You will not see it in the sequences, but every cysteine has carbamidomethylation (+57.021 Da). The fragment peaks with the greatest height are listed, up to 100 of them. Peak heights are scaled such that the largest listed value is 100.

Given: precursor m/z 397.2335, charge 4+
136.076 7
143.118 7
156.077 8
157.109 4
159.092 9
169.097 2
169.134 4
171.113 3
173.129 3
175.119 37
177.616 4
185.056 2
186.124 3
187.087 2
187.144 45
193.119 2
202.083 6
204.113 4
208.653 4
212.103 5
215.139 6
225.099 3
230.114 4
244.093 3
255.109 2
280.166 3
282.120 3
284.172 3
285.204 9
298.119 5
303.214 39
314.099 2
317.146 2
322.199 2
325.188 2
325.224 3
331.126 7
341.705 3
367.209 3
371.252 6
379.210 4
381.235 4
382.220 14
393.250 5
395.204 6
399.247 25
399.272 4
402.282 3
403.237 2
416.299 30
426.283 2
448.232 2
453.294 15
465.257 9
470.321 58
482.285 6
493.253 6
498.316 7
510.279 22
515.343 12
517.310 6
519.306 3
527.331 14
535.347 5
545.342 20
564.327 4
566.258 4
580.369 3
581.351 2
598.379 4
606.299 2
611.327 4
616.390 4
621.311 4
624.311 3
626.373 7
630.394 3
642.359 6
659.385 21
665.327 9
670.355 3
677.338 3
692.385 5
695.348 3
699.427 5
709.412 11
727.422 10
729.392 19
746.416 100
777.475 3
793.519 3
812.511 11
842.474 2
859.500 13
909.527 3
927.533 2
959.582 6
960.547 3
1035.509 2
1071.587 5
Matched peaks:
y1+ +R 175.119
y2+ +K 303.214
y3+ +I 416.299
y3++ 208.653
y4+ +E 545.342
y5+ +N 659.385
y6+ +S 746.416
y7+ +I 859.500
y8+ +T 960.547
b2+ +RK 285.204
b3+ +N 399.247
b4+ +V 498.316
b5+ +Q 626.373
b6+ +T 727.422
b8+ +IS 927.533
b11++ +NEI 642.359
y1-H2O+ 157.109
y3-NH3+ 399.272
y4-H2O+ 527.331
y6-NH3+ 729.392
y7-NH3+ 842.474
y9-NH3+ 1071.587
b3-H2O+ 381.235
b3-NH3+ 382.220
b6-H2O+ 709.412
b8-H2O+ 909.527
a3+ 371.252
a4+ 470.321
a5+ 598.379
a6+ 699.427
int. TI-CO 187.144
int. SN 202.083
int. QT-H2O 212.103
int. TI 215.139
int. QT 230.114
int. NE 244.093
int. SNE 331.126
Potential peptides:
#1 RKNVQTISNEIKR | 99%
Calculated monoisotopic mass: 1584.9060 Da
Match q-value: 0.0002
Taxon: Caenorhabditis elegans
Precursor neutral mass: 1584.905 Da
Termini: one end was not made by the enzyme
Stretches of unproven order: R1-K2

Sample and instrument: Taxonomy: Caenorhabditis elegans. Sample conditions: strain: syp-4::ha(ie29); gfp::cosa-1(meIs8); genotype: HA-tagged SYP-4, GFP-tagged COSA-1; material: meiotic nuclei from germline; time: young adult (48 hours after L1); medium: peptone-enriched nematode growth medium with E. coli OP50; treatment: bait: anti-HA antibody (SYP-4::HA); extract: anti-HA immunoprecipitation, in-gel digestion. Protease for the digest: chymotrypsin.